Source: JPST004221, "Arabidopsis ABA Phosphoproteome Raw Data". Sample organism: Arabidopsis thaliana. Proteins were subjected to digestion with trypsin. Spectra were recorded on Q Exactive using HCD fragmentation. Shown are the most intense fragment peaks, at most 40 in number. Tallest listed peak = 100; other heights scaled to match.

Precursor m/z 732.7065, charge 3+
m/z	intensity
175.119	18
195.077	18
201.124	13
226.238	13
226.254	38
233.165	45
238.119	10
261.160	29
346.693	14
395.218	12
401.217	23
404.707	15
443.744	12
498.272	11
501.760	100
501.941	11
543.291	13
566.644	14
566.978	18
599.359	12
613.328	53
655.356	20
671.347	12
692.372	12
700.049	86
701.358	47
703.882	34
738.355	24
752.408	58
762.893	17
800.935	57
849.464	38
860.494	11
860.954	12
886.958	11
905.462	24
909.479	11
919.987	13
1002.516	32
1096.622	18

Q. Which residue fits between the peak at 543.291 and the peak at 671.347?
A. With a residue mass of 128.059, glutamine (Q) matches the gap of 128.056.

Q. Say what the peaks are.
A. 175.12 = y1, 543.29 = y5, 671.35 = y6, 404.71 = y7++, 905.46 = y8, 1002.52 = y9, 501.76 = y9++, 655.36 = y12++, 703.88 = y13++, 752.41 = y14++, 800.94 = y15++, 849.46 = y16++, 261.16 = b2, 401.22 = b4-H3PO4, 498.27 = b5-H3PO4, 692.37 = b7-H3PO4, 1096.62 = b11-H3PO4, 233.17 = a2, 700.05 = precursor-H3PO4+++, 599.36 = internal PPPPPL

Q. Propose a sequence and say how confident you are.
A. FIAS[Phospho]PPPPPPLPPHQPAAER
Assignment confidence: almost certain, 99%

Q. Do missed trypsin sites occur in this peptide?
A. None were missed.

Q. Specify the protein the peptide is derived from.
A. Trihelix transcription factor GTL2 (At5g28300, Q8H181), residues 13 to 32 (not unique: other genes encoding it, 3).

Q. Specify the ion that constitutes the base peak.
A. The m/z 501.760 peak is y9++, meaning the last 9 residues (PPHQPAAER), charge 2+.